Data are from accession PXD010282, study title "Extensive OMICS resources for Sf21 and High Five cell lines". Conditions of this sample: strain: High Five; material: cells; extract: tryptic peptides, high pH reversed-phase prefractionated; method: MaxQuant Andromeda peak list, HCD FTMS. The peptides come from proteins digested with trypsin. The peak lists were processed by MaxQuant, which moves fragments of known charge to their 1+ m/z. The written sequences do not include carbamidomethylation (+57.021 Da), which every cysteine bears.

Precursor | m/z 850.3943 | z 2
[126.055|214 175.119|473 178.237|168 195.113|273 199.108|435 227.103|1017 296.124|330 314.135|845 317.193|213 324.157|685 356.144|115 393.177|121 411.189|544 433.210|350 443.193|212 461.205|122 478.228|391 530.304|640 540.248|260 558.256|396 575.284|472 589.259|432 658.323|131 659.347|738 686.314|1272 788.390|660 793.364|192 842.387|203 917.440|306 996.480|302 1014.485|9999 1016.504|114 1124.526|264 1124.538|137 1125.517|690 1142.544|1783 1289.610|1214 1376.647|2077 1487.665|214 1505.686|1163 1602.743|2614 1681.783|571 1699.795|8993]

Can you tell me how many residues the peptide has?
Its length is 16 residues.

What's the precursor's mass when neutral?
The expression (m/z − 1.00728) × 2 evaluates to 1698.774 Da.

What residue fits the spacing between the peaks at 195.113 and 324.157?
The gap equals 129.044 and corresponds to glutamate (E), which has a residue mass of 129.043.

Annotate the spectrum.
175.12 (y1); 195.11 (b2); 199.11 (int. PE-CO); 227.10 (int. PE); 296.12 (int. PES-H2O); 314.14 (int. PES); 317.19 (y3); 324.16 (b3); 356.14 (int. PEE); 393.18 (b4-H2O); 411.19 (b4); 461.21 (int. PESF); 530.30 (y6); 540.25 (b5-H2O); 558.26 (b5); 589.26 (int. PESFQ); 658.32 (a6); 659.35 (y7); 686.31 (b6); 788.39 (y8); 793.36 (y15-NH3^2+); 917.44 (y9); 996.48 (y10-H2O); 1014.49 (y10); 1124.54 (y11-H2O); 1125.52 (y11-NH3); 1142.54 (y11); 1289.61 (y12); 1376.65 (y13); 1487.67 (y14-H2O); 1505.69 (y14); 1602.74 (y15); 1699.80 (precursor)

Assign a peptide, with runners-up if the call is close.
PPESFQPEEEGGVAAR
How sure: 90%

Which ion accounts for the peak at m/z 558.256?
m/z: 558.256 | Ion: b5 | Description: the first 5 residues (PPESF), charge 1+

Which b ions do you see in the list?
b2, b3, b4, b5 and b6.

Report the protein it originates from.
Interferon-inducible double-stranded RNA-dependent protein kinase activator A homolog isoform X1 (LOC118269071, A0A0K0K6V6, Spodoptera frugiperda), residues 255 to 270 (not unique: other genes encoding it, 3).

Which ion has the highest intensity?
m/z 1014.485 represents y10, namely the last 10 residues (PEEEGGVAAR), charge 1+.